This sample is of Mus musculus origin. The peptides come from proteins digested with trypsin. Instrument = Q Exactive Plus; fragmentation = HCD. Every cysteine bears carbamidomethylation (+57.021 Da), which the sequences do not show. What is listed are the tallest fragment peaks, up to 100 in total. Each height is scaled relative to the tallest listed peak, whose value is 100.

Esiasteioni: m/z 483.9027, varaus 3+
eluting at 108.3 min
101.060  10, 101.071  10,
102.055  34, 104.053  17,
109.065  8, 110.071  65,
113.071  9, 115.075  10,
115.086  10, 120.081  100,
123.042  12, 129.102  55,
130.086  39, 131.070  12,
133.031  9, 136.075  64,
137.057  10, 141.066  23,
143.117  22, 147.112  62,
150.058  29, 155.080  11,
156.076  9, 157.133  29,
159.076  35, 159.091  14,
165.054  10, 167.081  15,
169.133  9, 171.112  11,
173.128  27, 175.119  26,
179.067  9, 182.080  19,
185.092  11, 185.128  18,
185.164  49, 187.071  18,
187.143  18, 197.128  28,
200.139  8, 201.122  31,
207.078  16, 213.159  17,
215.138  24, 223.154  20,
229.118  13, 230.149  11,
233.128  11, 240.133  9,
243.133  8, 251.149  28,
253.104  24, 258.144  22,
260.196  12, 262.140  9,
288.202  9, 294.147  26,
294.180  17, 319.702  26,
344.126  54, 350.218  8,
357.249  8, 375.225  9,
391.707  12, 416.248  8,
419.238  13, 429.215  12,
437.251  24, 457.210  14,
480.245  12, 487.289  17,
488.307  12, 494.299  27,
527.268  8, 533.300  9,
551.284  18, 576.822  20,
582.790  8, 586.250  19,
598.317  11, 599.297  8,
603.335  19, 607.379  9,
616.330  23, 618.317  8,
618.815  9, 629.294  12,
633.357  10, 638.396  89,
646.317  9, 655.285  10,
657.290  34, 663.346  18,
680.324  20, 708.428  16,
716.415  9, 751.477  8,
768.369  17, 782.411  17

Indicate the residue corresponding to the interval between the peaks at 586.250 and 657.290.
A residue mass of 71.037, that of alanine (A), matches the observed gap of 71.040.

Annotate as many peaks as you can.
imm E 102.06
imm M 104.05
y1-H2O 129.10
y1-NH3 130.09
y1 147.11
y2-CH4SO 230.15
y2 294.15
b3 344.13
y4-CH4SO 416.25
a4 429.22
b4 457.21
y4 480.25
y5-CH4SO 487.29
y5 551.28
b5 586.25
y6-CH4SO 616.33
a6 629.29
b6 657.29
y6 680.32

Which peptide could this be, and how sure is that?
PMDIEAIEASVM(ox)K
Conf.: near certain, 99%

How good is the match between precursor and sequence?
The calculated m/z comes out at 483.9036, for an error of -2.0 ppm.

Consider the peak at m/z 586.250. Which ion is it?
m/z 586.250 is due to b5, that is, the first 5 residues (PMDIE), charge 1+.

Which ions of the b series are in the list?
b3, b4, b5 and b6.